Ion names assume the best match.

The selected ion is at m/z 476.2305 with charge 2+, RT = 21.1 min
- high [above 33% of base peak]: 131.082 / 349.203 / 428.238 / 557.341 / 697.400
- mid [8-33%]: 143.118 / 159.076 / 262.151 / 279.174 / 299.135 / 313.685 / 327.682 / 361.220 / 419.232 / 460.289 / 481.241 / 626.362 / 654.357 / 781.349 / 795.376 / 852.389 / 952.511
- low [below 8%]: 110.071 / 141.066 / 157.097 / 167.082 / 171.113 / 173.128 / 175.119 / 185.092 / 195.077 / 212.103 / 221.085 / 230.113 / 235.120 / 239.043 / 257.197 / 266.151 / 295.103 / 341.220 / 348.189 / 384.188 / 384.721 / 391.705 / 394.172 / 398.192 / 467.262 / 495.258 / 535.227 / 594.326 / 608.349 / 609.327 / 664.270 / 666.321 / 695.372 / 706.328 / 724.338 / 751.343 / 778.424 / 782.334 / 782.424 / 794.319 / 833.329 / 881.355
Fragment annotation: 384.188 y(3) +HEV, 481.241 y(4) +P, 666.321 y(6) +GQ, 781.349 y(7) +D, 852.389 y(8) +A, 171.113 b(2) +VA, 143.118 a(2), 110.071 imm H
Ranked matches:
#1 VADGQPHEV (probable, 90%)
Chemical formula: C40H62N12O15; Calculated monoisotopic mass: 950.4458 Da; Precursor mass error: +0.7 ppm; Backbone bonds with an ion: 5 of 8; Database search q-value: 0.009; Precursor neutral mass: 950.446 Da

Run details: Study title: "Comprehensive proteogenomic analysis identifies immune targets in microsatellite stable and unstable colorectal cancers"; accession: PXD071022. Organism of origin: Homo sapiens. The sample: material: primary tumor tissue (colon); clinical group: gastrointestinal stromal tumor; extract: HLA class I peptides (W6/32 immunoprecipitation). No protease was added before measurement. Analysis was carried out on Orbitrap Ascend.